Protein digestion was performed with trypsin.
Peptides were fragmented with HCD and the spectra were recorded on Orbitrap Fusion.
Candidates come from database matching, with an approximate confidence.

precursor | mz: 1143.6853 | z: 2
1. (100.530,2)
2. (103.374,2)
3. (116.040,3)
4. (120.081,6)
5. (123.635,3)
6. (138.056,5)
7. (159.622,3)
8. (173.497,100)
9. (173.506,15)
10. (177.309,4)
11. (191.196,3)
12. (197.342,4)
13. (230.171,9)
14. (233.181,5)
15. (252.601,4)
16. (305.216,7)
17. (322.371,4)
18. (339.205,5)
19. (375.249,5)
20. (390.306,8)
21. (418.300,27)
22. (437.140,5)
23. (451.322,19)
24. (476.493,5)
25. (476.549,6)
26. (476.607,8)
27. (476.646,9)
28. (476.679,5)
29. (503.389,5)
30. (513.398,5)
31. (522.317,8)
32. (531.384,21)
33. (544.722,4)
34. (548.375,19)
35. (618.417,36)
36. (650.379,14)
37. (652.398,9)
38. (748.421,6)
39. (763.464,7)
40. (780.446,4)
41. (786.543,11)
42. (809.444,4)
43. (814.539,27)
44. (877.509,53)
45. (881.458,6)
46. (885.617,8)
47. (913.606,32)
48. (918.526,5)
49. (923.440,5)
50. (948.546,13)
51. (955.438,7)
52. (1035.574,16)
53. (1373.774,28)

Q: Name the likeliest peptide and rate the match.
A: [+304.2071]-LLSPVVPQISAPQSNK[+304.2071] - secure, 99%

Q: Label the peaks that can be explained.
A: 305.22 = cleaved tag | 339.21 = int PQI | 390.31 = a1 | 418.30 = b1 | 451.32 = y1 | 503.39 = a2 | 531.38 = b2 | 618.42 = b3 | 652.40 = y3 | 786.54 = a5 | 814.54 = b5 | 877.51 = y5 | 885.62 = a6 | 913.61 = b6 | 948.55 = y6 | 1035.57 = y7 | 1373.77 = y10

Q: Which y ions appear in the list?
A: y1, y3, y5, y6, y7 and y10.

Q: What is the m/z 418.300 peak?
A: Ion: b1. m/z: 418.300. Corresponds to the first residue (L), charge 1+.

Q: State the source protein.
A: Nuclear pore complex protein Nup93 (Nup93, Q8BJ71), residues 645 to 660.

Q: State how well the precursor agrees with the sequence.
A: The deviation from the calculated m/z of 1143.6875 is -1.9 ppm.